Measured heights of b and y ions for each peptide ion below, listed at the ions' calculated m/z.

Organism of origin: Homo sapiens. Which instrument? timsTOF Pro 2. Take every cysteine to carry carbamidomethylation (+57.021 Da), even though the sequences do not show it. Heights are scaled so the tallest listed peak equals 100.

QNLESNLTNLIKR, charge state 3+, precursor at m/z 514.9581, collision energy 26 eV
303.214 72 y2
416.298 24 y3
529.819 29 y9(2+)
594.341 100 y10(2+)
643.425 33 y5
650.883 73 y11(2+)
744.473 45 y6
900.442 46 b8
971.600 29 y8
1058.632 72 y9

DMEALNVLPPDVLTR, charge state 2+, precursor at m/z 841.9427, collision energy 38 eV
247.075 15 b2
276.167 13 y2
376.117 59 b3
389.251 8 y3
447.154 20 b4
488.319 14 y4
560.238 42 b5
603.346 18 y5
674.281 29 b6
700.399 11 y6
773.350 44 b7
797.452 100 y7
886.434 26 b8
910.536 58 y8
983.487 15 b9
1009.604 18 y9
1123.647 37 y10
1236.731 19 y11
1294.635 4 b12

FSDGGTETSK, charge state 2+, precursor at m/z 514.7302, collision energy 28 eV
235.108 6 b2
335.193 22 y3
350.135 13 b3
464.235 19 y4
565.283 15 y5
622.304 6 y6
679.326 31 y7
694.268 10 b7
794.353 100 y8
795.316 14 b8
881.385 61 y9
882.348 7 b9

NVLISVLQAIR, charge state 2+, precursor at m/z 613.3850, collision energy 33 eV
214.119 28 b2
327.203 59 b3
359.240 19 y3
440.287 19 b4
487.299 35 y4
527.319 25 b5
600.383 80 y5
626.387 10 b6
699.451 30 y6
786.483 100 y7
899.567 37 y8
938.567 23 b9
1012.651 38 y9

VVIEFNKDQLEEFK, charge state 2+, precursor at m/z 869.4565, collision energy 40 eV
294.181 100 y2
312.228 84 b3
423.224 50 y3
441.271 71 b4
588.339 38 b5
665.350 47 y5
793.409 14 y6
908.436 13 y7
1150.574 41 y9
1426.685 61 y11
1444.732 32 b12
1591.800 32 b13

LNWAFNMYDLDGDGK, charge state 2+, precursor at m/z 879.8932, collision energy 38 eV
228.134 43 b2
319.161 41 y3
376.183 34 y4
414.214 100 b3
485.251 69 b4
491.210 24 y5
604.294 27 y6
632.319 27 b5
719.321 32 y7
746.362 24 b6
877.403 48 b7
882.384 41 y8
1013.424 39 y9
1040.466 25 b8
1127.467 28 y10
1155.493 5 b9
1268.577 23 b10
1274.536 39 y11
1345.573 12 y12
1531.652 21 y13

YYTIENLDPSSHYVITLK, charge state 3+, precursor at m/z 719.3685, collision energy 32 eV
327.134 61 b2
361.245 32 y3
428.182 49 b3
437.263 35 y7(2+)
474.329 26 y4
541.266 34 b4
572.822 45 y10(2+)
573.397 11 y5
630.335 59 y11(2+)
670.308 37 b5
686.877 35 y12(2+)
736.460 18 y6
743.899 26 y13(2+)
784.351 13 b6
792.354 39 b13(2+)
808.420 100 y14(2+)
841.888 31 b14(2+)
864.962 70 y15(2+)
873.519 21 y7
897.435 33 b7
898.430 13 b15(2+)
915.486 77 y16(2+)
960.551 5 y8
997.017 48 y17(2+)
1012.462 44 b8
1047.583 10 y9
1144.636 21 y10
1259.663 14 y11

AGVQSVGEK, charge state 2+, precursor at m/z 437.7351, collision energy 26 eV
333.177 23 y3
432.245 26 y4
443.225 22 b5
519.277 36 y5
542.293 28 b6
647.336 100 y6
728.357 16 b8
746.404 43 y7
803.426 22 y8